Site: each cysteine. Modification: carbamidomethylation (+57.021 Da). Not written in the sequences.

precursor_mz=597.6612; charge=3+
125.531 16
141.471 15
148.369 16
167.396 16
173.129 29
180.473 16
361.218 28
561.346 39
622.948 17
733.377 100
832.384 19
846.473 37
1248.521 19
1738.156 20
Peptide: KSDAMLVSLIGDSIVSR
Estimated confidence: 0.90
Runners-up: none
Modifications: none | Molecular formula: C76H135N21O26S | Calculated mass: 1789.9608 Da | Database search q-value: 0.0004 | Source protein: Capsular polysaccharide biosynthesis protein Cps4F (cps4F, A0A0H2UNL7) | Protein's organism: Streptococcus pneumoniae | Neutral mass: 1789.962 Da | Residues whose order the peaks leave open: K1-L9, G11-D12, S13-I14, V15-R17
Interpreted peaks: {"y7": 733.377, "y5": 561.346, "y8": 846.473, "y3": 361.218}

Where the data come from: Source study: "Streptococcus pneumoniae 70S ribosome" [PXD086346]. The sample comes from Streptococcus pneumoniae TIGR4. Protease: trypsin. Mass spectrometer used: Q Exactive HF.